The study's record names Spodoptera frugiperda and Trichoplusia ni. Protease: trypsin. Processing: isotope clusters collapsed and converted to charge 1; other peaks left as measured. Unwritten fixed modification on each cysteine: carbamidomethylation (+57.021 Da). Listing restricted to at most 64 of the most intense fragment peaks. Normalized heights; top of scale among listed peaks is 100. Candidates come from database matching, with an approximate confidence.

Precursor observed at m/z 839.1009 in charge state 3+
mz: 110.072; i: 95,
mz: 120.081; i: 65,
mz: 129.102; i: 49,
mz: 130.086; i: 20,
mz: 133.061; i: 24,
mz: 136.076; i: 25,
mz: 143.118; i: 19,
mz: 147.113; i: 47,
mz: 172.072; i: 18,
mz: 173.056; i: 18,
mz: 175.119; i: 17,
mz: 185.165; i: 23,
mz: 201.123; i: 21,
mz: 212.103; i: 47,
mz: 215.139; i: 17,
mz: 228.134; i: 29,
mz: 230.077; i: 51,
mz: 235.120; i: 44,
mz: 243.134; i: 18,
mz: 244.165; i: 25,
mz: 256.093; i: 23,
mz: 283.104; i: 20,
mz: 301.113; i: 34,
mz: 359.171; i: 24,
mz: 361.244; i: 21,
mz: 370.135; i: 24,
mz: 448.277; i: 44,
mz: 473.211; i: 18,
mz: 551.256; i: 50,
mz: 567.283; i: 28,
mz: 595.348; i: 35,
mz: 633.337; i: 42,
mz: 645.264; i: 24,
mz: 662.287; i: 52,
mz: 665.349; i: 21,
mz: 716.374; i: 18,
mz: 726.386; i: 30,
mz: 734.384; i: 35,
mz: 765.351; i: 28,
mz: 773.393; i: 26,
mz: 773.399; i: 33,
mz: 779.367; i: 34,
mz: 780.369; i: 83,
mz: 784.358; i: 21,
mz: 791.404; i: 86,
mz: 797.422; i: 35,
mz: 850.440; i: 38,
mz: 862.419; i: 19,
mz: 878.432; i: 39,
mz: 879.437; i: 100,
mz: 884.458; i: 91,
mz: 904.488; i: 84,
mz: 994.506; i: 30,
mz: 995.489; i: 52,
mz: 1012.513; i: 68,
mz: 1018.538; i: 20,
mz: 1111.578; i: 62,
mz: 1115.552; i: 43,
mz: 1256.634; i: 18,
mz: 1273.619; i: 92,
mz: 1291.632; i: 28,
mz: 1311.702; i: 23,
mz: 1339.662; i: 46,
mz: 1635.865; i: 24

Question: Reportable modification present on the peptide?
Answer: No modification to report.

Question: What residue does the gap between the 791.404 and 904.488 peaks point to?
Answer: Subtraction gives 113.084, which matches the residue mass of leucine or isoleucine (L/I) (113.084).

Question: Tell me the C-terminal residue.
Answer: Lysine, written K.

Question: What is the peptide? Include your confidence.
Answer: HPEVGLTGINDASLVQSAMFSTIK (99%)

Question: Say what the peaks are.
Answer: 110.072 (immonium H), 1273.619 (b13-H2O+), 884.458 (y8+), 791.404 (b8+), 904.488 (b9+), 1012.513 (y9+), 120.081 (immonium F), 1111.578 (y10+), 995.489 (y9-NH3+), 230.077 (int ND), 129.102 (y1-H2O+), 147.113 (y1+), 448.277 (y4+), 235.120 (b2+), 1115.552 (b11-H2O+), 633.337 (b6+), 797.422 (y7+), 734.384 (b7+), 595.348 (y5+), 301.113 (int NDA), 726.386 (y6+), 994.506 (y9-H2O+), 228.134 (int IN), 1291.632 (b13+), 567.283 (b11++), 773.393 (b8-H2O+), 1311.702 (y12+), 361.244 (y3+), 201.123 (int SL), 1018.538 (b10+), 130.086 (y1-NH3+), 716.374 (b7-H2O+), 215.139 (int LT)

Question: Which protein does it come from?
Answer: Farnesyl pyrophosphate synthase (LOC118266239, A0A2H1WV31, Spodoptera frugiperda), residues 196 to 219.